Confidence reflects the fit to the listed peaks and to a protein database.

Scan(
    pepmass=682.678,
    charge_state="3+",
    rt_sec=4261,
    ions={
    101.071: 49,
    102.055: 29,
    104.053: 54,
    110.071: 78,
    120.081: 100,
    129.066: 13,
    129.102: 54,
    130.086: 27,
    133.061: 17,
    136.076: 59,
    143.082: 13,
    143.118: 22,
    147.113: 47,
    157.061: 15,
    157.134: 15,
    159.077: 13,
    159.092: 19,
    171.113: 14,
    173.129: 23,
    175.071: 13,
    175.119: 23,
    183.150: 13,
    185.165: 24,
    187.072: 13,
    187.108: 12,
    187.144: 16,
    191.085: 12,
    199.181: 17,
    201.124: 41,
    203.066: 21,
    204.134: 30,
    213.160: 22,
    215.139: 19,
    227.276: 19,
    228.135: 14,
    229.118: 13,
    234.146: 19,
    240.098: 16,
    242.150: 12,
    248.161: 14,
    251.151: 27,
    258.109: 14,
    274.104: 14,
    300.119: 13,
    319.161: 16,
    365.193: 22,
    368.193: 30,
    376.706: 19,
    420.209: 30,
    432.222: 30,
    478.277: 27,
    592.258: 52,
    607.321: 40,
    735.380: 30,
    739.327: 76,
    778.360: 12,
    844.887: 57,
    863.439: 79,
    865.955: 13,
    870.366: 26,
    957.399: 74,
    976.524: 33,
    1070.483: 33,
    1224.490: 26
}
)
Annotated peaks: 147.113 is y1+, 204.134 is y2+, 319.161 is y3+, 420.209 is y4+, 592.258 is y6+, 739.327 is y7+, 870.366 is y8+, 957.399 is y9+, 1070.483 is y10+, 251.151 is b2+, 365.193 is b3+, 478.277 is b4+, 607.321 is b5+, 735.380 is b6+, 368.193 is b6++, 863.439 is b7+, 432.222 is b7++, 976.524 is b8+, 129.102 is y1-H2O+, 130.086 is y1-NH3+, 187.108 is y2-NH3+, 173.129 is internal LS-CO, 201.124 is internal LS, 228.135 is internal NI, 240.098 is internal EQ-H2O, 242.150 is internal QL, 258.109 is internal EQ, 274.104 is internal GDT, 101.071 is Q immonium, 102.055 is E immonium, 104.053 is M immonium, 110.071 is H immonium, 120.081 is F immonium
Putative IDs:
1) LHNIEQQLLSMFGDTDGK | very likely
PTMs: none; Molecular formula: C88H140N24O30S; Monoisotopic mass: 2044.9888 Da; Explained intensity: 67%; Backbone bonds with an ion: 15 of 17; Measured neutral mass: 2045.012 Da

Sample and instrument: Proteins were cut into peptides with trypsin. MS/MS fragmentation: HCD.